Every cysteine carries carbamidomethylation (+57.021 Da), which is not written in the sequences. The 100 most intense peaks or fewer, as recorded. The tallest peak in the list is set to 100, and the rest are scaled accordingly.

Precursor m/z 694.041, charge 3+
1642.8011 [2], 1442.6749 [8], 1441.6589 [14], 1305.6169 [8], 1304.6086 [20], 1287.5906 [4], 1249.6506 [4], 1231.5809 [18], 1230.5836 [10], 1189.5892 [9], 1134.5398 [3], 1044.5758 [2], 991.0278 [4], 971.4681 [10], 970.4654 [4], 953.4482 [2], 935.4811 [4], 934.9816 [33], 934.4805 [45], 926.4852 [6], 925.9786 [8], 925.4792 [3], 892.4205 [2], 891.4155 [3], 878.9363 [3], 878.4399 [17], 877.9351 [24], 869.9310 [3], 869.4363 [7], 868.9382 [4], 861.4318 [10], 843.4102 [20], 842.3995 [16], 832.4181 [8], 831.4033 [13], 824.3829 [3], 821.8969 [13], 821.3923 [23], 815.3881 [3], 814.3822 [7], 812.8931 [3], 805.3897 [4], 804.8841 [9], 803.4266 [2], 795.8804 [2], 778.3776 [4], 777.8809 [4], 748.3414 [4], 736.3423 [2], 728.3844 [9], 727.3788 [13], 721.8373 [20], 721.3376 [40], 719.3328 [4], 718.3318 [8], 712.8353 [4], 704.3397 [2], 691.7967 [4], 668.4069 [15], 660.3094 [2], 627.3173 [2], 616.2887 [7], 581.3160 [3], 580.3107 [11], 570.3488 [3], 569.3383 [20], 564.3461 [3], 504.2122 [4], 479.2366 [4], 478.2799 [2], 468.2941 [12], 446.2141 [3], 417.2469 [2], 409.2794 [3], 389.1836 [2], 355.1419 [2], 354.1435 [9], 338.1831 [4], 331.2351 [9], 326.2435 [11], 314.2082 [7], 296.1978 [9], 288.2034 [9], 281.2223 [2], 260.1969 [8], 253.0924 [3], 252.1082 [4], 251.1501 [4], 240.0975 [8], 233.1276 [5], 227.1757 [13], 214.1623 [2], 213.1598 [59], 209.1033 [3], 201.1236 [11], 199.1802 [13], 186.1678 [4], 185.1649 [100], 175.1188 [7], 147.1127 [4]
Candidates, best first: {"VIILSIHDDENYVTHALK": "99%"}
Monoisotopic mass: 2079.1001 Da | Matched intensity: 66% | Bond coverage: 15 of 17 | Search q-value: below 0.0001 | Measured neutral mass: 2079.101 Da | Order not fixed by the main ion series: D9-N11
Labelled peaks: 147.1127 [y1], 185.1649 [a2], 186.1678 [a2 iso1], 199.1802 [int II-CO], 201.1236 [int LS], 209.1033 [int HA], 213.1598 [b2], 214.1623 [b2 iso1], 227.1757 [int II], 251.1501 [int IH], 253.0924 [int HD], 260.1969 [y2], 314.2082 [y3-NH3], 326.2435 [b3], 331.2351 [y3], 338.1831 [int SIH], 468.2941 [y4], 569.3383 [y5], 668.4069 [y6], 712.8353 [y12-NH3^2], 721.3376 [y12^2], 721.8373 [y12^2 iso1], 777.8809 [y13^2], 778.3776 [y13^2 iso1], 812.8931 [y14-NH3^2], 821.3923 [y14^2], 821.8969 [y14^2 iso1], 868.9382 [y15-H2O^2], 869.4363 [y15-NH3^2], 869.9310 [y15-NH3^2 iso1], 877.9351 [y15^2], 878.4399 [y15^2 iso1], 878.9363 [y15^2 iso2], 925.4792 [y16-H2O^2], 925.9786 [y16-NH3^2], 926.4852 [y16-NH3^2 iso1], 934.4805 [y16^2], 934.9816 [y16^2 iso1], 935.4811 [y16^2 iso2], 991.0278 [y17^2], 1189.5892 [y10], 1249.6506 [b11], 1287.5906 [y11-NH3], 1304.6086 [y11], 1305.6169 [y11 iso1], 1441.6589 [y12]
Further peaks fit a co-eluting peptide: EQNLNHLPYQDFYEIR/3 at m/z 693.67, with 175.1188 [y1], 288.2034 [y2], 417.2469 [y3], 580.3107 [y4], 727.3788 [y5], 842.3995 [y6], 970.4654 [y7], 1230.5836 [y9]

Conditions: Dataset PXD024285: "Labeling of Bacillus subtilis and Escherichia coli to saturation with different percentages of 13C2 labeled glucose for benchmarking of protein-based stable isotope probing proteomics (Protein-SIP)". The study covers Escherichia coli and Bacillus subtilis subsp. subtilis 6051-HGW. Benchmark for protein-based stable isotope probing: Escherichia coli and Bacillus subtilis pure cultures were grown to saturation labeling with glucose in which 0 to 10% was replaced by single-carbon labeled 13C2 glucose (eight levels, triplicate cultures). Proteomes were measured to test algorithms estimating 13C content of peptides. Experimental condition: strain: ATCC 6051; material: cells; medium: Bacillus minimal medium with glucose; treatment: glucose-2-13C labeling; dose: 0% 13C2 glucose (natural abundance). Digestion was done with trypsin. MS/MS on Q Exactive Plus, fragmentation by HCD.